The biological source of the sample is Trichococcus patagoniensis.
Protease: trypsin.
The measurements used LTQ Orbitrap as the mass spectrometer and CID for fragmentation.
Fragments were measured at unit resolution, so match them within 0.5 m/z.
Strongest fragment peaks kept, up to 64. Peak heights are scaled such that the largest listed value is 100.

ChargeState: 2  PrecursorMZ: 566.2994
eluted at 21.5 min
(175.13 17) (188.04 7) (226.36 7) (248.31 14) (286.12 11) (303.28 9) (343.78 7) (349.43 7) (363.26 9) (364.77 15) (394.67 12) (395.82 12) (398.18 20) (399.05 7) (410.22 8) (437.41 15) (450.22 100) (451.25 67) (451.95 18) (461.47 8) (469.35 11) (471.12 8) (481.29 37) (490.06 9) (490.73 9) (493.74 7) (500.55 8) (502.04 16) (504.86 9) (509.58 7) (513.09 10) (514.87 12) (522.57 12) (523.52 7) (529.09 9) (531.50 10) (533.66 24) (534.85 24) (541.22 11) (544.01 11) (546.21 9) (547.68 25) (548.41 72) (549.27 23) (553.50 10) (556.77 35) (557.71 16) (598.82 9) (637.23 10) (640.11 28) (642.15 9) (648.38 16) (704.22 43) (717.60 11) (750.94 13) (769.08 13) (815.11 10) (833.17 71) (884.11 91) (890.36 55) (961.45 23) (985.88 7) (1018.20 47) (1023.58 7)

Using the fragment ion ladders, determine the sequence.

The precursor's neutral mass is 1130.584 Da, given m/z 566.2994 and charge 2+.

The y series is read from the C-terminus and starts from water plus a proton (19.018):
y? 363.26: +344.24 = a gap of unknown composition
y? 704.22: +340.96 = a gap of unknown composition
y? 833.17: +128.95 = E
y? 890.36: +57.19 = G
y? 961.45: +71.09 = A
y? 1018.20: +56.75 = G
Remainder from the last y ion to MH+: 113.39 = L/I

b series, N-terminal end first, starting from the mass of a proton (1.007):
b? 541.22: +540.21 = a gap of unknown composition
b? 769.08: +227.86 = a gap that fits D + L/I, or E + V, or M + P, or N + N (order open)
b? 884.11: +115.03 = D
Subtract the last b ion from the whole peptide (MH+, less water): 229.47 = a gap that fits D + N, or K/Q + T (order open)

Given the precursor mass, the b ion at 541.22 and the y ion at 704.22 break bonds that are 112.84 apart: L/I

Result: LGAGEL(227.86 Da)D(229.47 Da), incomplete where a mass is shown. I and L are not distinguished.

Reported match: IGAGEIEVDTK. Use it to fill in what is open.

The gap of 227.86 is EV, calculated 228.111.
The gap of 229.47 is TK, calculated 229.143.
Peptide mass: 1130.582 Da (calculated).

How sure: 99%
Annotation:
  363.26 y3
  704.22 y6
  833.17 y7
  890.36 y8
  961.45 y9
  481.29 y9 2+
  1018.20 y10
  509.58 y10 2+
  541.22 b6
  769.08 b8
  884.11 b9
  343.78 y6-H2O 2+